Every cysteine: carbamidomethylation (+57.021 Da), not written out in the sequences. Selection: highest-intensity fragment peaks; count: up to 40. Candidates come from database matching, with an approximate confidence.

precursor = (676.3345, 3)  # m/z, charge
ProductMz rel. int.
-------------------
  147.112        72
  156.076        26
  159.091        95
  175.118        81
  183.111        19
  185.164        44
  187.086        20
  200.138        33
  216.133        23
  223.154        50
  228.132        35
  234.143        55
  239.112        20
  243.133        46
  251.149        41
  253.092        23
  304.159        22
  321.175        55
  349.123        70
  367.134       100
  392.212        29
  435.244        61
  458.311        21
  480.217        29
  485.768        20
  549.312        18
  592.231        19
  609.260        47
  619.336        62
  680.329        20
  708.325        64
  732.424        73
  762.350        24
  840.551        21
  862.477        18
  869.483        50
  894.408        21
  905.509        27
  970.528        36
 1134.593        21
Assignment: NDHIEVWYTHLNLASSK, confident
Mods: none
Formula: C91H135N25O28
Theoretical neutral mass: 2025.9908 Da
Intensity explained: 77%
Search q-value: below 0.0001
Protein's organism: Nitrospira moscoviensis
Measured neutral mass: 2025.982 Da
Matched peaks:
b(3)	367.134
imm W	159.091
y(7)	732.424
y(1)	147.112
b(3)-H2O	349.123
b(6)	708.325
y(6)	619.336
y(8)(2+)	435.244
y(2)	234.143
y(3)	321.175
int HI-CO	223.154
y(8)	869.483
b(5)	609.260
int IE	243.133
int HI	251.149
y(9)	970.528
int LN	228.132
int LN-CO	200.138
b(4)	480.217
y(4)	392.212
y(2)-H2O	216.133
int DH	253.092
b(7)	894.408
int TH	239.112
y(9)(2+)	485.768
a(6)	680.329
b(5)-NH3	592.231

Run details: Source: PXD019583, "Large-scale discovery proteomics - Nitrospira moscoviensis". Organism: Nitrospira moscoviensis. Sample conditions: run type: fraction series; strain: M-1; genome: NZ_CP011801.1; material: cells; medium: NOB mineral salts medium with nitrite; setting: membrane bioreactor, steady state; extract: soluble protein fraction, high pH reversed-phase fractionated; fraction: high pH fraction 6. The digest was prepared with trypsin. Source instrument: Q Exactive.